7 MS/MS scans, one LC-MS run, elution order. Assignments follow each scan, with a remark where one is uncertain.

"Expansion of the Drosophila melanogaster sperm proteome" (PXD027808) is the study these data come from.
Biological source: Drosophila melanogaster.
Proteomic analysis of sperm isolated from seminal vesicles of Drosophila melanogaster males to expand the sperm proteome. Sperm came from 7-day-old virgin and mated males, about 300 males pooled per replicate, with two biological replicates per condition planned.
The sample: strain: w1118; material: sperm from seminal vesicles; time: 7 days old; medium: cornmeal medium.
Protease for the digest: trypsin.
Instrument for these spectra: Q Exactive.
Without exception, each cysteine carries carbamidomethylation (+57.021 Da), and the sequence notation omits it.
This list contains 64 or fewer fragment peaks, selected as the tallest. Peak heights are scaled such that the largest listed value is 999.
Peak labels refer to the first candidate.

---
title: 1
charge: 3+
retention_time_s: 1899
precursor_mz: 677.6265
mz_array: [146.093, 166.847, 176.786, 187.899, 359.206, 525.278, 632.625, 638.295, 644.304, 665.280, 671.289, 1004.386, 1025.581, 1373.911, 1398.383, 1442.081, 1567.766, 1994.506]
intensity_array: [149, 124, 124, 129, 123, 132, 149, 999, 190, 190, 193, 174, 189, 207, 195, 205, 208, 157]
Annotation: no ion series assigned
Peptide matches: no confident match

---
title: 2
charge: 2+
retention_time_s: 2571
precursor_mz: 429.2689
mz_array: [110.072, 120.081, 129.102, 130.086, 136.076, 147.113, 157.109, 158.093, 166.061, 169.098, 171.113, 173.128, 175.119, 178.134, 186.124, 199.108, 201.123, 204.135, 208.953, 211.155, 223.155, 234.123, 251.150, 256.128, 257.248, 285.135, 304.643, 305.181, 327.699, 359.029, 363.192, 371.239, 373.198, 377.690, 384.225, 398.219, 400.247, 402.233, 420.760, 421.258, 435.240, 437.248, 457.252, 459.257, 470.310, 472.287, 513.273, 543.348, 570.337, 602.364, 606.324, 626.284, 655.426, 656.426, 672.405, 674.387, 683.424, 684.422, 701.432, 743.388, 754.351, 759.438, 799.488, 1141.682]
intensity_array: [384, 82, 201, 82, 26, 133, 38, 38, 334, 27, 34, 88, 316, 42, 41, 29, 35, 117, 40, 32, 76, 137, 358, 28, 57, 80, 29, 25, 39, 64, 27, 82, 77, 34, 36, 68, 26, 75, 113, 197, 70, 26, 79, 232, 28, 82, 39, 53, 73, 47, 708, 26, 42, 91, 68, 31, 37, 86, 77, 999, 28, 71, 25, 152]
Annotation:
- y1, 175.119
- y5, 602.364
- y6, 701.432
- b4, 457.252
- b5, 570.337
- b6, 683.424
- y1-H2O, 157.109
- y1-NH3, 158.093
- a6, 655.426
- parent-NH3++, 420.760
Peptide matches:
#1 RVSNILR (0.80)
Probably co-isolated: IHFGPTGK, 2+, precursor 428.74. Ions: y1 147.113, y2 204.135, b2 251.150, y3 305.181, b3 398.219, y4 402.233, y5 459.257, y6 606.324, y7 743.388

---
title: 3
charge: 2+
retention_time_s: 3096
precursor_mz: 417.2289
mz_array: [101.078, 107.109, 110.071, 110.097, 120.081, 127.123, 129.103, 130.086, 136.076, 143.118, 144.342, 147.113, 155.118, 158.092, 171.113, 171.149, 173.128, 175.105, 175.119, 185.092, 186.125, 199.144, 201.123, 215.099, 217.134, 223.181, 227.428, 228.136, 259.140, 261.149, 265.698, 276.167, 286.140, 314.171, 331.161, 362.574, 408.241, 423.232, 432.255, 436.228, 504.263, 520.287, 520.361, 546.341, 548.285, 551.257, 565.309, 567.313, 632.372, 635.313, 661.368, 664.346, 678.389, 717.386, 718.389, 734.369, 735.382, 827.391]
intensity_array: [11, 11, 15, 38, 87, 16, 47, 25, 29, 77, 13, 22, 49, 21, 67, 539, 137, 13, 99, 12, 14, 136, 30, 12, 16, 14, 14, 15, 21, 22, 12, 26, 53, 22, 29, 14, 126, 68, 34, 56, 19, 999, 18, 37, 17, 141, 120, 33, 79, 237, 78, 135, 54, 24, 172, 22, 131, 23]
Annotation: no ion series assigned
Peptide matches: unassigned

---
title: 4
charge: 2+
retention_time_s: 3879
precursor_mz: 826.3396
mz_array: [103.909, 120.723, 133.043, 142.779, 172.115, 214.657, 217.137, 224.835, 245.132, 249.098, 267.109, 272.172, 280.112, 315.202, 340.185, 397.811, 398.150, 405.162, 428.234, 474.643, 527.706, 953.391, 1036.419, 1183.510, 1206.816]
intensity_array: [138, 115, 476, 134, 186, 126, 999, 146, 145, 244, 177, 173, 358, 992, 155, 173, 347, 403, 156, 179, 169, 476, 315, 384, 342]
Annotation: no ion series assigned
Peptide matches: not identified

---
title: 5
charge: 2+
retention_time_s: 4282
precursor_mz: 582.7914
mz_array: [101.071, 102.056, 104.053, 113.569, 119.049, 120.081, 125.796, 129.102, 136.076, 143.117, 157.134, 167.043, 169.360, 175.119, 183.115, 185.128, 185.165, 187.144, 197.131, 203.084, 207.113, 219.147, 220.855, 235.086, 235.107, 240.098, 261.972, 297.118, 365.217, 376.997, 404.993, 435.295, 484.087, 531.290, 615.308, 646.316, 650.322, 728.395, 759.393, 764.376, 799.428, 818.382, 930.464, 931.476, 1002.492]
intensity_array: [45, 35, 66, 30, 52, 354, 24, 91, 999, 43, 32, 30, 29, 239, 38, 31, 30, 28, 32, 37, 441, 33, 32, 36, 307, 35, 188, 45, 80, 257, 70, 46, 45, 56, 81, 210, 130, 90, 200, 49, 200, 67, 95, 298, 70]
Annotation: no ion series assigned
Peptide matches: no peptide assigned

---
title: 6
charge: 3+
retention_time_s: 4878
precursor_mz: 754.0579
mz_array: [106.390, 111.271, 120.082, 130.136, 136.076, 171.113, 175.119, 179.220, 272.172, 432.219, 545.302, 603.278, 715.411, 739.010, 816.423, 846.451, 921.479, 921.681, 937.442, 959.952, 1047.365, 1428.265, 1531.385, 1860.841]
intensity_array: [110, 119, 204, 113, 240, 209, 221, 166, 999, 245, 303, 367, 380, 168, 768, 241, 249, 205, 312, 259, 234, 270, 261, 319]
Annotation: no ion series assigned
Peptide matches: no peptide assigned

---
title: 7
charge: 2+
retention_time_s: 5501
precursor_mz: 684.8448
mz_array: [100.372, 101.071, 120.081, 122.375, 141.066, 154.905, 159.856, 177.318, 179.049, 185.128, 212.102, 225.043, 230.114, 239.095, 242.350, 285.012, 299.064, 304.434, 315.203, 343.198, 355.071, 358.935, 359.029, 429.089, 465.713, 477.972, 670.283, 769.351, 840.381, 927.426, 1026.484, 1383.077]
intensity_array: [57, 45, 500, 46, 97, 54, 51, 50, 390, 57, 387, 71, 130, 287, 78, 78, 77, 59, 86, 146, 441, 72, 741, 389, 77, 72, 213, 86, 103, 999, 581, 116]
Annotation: no ion series assigned
Peptide matches: not identified